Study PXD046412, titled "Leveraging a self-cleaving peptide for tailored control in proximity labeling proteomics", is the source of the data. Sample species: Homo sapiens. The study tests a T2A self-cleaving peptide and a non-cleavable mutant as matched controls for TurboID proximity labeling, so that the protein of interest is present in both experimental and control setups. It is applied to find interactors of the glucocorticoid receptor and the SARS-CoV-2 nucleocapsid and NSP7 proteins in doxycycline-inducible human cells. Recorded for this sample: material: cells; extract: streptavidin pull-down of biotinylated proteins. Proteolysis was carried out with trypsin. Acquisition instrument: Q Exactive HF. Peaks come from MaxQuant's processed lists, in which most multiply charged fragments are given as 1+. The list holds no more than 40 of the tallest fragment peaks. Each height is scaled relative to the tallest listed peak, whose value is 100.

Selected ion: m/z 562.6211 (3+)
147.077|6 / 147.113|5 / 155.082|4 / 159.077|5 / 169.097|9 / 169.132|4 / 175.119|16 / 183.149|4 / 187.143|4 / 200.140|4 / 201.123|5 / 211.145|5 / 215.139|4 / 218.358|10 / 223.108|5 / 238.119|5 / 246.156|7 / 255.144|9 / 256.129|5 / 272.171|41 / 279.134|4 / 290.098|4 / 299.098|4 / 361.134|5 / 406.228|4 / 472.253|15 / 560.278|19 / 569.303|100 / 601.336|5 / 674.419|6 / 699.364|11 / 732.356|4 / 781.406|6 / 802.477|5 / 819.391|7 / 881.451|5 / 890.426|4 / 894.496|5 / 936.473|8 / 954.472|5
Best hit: SSDAKPLPASYPAEPR
Confidence in the match: 0.99
PTMs: none
Monoisotopic mass: 1684.8420 Da
Precursor error: -0.3 ppm
Bond coverage: 10 of 15
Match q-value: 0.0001
Protein: Junctional cadherin 5-associated protein (JCAD, Q9P266)
Location: 982-997
Protein's organism: Homo sapiens
Order not shown by the fragments: S1-D3, K5-L7, A13-E14
Peak annotations: 175.119 = y(1) +R, 272.171 = y(2) +P, 472.253 = y(4) +AE, 569.303 = y(5) +P, 732.356 = y(6) +Y, 819.391 = y(7) +S, 890.426 = y(8) +A, 290.098 = b(3) +SSD, 361.134 = b(4) +A, 699.364 = b(7) +KPL, 954.472 = b(10) +PAS, 255.144 = y(2)-NH3, 936.473 = b(10)-H2O, 147.077 = a(2), 159.077 = internal AS, 169.097 = internal PA, 183.149 = internal PL-CO, 200.140 = internal AK, 211.145 = internal PL, 238.119 = internal PAS-H2O, 256.129 = internal PAS